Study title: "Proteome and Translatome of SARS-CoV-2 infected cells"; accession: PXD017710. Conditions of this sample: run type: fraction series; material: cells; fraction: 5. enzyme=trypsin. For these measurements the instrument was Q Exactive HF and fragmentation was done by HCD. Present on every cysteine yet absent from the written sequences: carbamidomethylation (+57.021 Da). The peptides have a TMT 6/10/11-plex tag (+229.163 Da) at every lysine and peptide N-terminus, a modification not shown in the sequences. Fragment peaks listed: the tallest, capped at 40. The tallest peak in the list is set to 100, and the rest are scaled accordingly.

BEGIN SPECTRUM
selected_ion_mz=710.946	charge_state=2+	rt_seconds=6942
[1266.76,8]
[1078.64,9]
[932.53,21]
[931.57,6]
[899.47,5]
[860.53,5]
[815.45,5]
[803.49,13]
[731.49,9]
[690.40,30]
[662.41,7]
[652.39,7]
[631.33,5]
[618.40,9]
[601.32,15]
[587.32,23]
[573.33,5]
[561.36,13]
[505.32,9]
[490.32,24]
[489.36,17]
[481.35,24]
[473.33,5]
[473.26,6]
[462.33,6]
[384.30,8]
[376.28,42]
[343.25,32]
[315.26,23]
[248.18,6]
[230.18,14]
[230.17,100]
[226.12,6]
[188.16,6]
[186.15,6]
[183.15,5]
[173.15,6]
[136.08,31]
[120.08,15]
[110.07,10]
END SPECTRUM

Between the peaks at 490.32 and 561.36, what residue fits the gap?
Gap: 71.04 | Match: alanine (A) | Residue mass: 71.04

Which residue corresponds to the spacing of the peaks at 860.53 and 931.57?
The gap equals 71.04 and corresponds to alanine (A), which has a residue mass of 71.04.

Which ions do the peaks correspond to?
immonium F at 120.08; cleaved tag at 230.17; a(1)+ at 315.26; b(1)+ at 343.25; y(1)+ at 376.28; a(2)+ at 462.33; y(2)+ at 489.36; b(2)+ at 490.32; b(3)+ at 561.36; y(3)+ at 618.40; a(4)+ at 662.41; b(4)+ at 690.40; y(4)+ at 731.49; b(5)+ at 803.49; y(5)+ at 860.53; y(6)+ at 931.57; b(6)+ at 932.53; y(7)+ at 1078.64

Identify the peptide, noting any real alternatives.
LFAELEIK, probability 99%

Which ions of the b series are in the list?
b1, b2, b3, b4, b5 and b6.

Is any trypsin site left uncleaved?
None were missed.

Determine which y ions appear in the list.
y1, y2, y3, y4, y5, y6 and y7.